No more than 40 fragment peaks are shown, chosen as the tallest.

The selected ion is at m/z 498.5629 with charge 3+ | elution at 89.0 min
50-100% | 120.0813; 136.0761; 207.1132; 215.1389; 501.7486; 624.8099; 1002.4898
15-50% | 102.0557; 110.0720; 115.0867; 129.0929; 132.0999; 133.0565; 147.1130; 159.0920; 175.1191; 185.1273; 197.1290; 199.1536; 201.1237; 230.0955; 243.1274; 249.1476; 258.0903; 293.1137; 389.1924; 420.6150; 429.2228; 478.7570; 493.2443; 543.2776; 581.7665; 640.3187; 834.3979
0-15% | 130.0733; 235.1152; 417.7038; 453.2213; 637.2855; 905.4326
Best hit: SFPC[Carbamidomethyl]PAGHFNGFR (99%)
Modifications: carbamidomethylation on C4; Chemical formula: C68H92N20O17S; Precursor mass error: -0.1 ppm; Bonds covered: 7 of 12; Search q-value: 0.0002; Stretches of unproven order: S1-P3, F9-F12
Ion assignments:
- 207.1132: a2
- 120.0813: immonium F
- 501.7486: y9++
- 1002.4898: y9
- 110.0720: immonium H
- 581.7665: y10++
- 640.3187: y5
- 175.1191: y1
- 834.3979: y7
- 389.1924: y6++
- 905.4326: y8
- 453.2213: y8++
- 417.7038: y7++

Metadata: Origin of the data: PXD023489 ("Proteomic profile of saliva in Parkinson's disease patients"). The sample derives from Homo sapiens. Sample conditions: material: saliva. The digesting enzyme was trypsin. Recorded on Q Exactive.